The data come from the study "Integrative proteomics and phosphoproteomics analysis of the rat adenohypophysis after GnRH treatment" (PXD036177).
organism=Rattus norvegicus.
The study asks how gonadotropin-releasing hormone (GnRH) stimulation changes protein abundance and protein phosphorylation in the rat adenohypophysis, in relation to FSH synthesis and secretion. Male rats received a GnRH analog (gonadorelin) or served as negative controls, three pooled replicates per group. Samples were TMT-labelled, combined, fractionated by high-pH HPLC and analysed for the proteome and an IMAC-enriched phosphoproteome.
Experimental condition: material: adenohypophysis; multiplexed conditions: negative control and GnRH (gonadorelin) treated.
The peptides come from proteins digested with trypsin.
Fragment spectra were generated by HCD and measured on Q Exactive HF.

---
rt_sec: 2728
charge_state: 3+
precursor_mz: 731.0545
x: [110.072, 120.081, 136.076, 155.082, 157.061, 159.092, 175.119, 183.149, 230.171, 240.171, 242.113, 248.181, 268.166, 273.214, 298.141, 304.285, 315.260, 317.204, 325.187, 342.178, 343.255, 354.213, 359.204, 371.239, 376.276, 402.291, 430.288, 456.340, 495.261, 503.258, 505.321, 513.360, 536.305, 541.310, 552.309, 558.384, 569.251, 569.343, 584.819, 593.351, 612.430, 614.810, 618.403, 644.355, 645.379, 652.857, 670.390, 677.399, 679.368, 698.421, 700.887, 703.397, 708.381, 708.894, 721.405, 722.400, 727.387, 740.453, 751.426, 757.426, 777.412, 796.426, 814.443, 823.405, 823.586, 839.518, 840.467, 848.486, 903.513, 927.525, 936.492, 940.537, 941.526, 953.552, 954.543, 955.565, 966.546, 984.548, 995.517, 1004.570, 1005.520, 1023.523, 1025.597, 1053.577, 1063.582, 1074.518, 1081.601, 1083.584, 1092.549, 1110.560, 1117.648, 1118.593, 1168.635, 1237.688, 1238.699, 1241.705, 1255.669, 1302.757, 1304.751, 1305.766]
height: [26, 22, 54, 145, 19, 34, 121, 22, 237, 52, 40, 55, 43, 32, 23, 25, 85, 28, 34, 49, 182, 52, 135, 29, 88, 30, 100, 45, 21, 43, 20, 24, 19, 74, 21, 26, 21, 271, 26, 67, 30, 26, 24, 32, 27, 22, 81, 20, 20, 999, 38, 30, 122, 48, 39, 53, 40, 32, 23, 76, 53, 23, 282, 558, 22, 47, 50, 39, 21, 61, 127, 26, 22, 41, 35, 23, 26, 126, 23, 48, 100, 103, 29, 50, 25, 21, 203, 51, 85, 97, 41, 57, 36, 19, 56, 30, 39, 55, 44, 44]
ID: (+229.16)-SIYDDISSPGLGSTPLPSR [99%]
Elemental formula: C93[13C]4H156N23[15N]O33
Monoisotopic mass: 2190.1371 Da
Matched intensity: 52%
Bond coverage: 16 of 18
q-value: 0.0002
Protein: Nucleoporin NUP35 (Nup35, Q68FY1)
Protein positions: 93-111
Observed mass: 2190.142 Da
Assignments:
175.12 y1 +R
359.20 y3 +PS
569.34 y5 +PL
670.39 y6 +T
757.43 y7 +S
814.44 y8 +G
927.53 y9 +L
984.55 y10 +G
1081.60 y11 +P
541.31 y11++
1168.64 y12 +S
584.82 y12++
1255.67 y13 +S
317.20 b1 +(+229.16)-S
430.29 b2 +I
593.35 b3 +Y
708.38 b4 +D
823.41 b5 +D
936.49 b6 +I
1023.52 b7 +S
1110.56 b8 +S
342.18 y3-NH3
552.31 y5-NH3
796.43 y8-H2O
966.55 y10-H2O
1063.58 y11-H2O
1005.52 b7-H2O
1092.55 b8-H2O
402.29 a2
155.08 int(PG)
242.11 int(SPG)
268.17 int(PGL)
325.19 int(PGLG)
136.08 imm Y
230.17 intact tag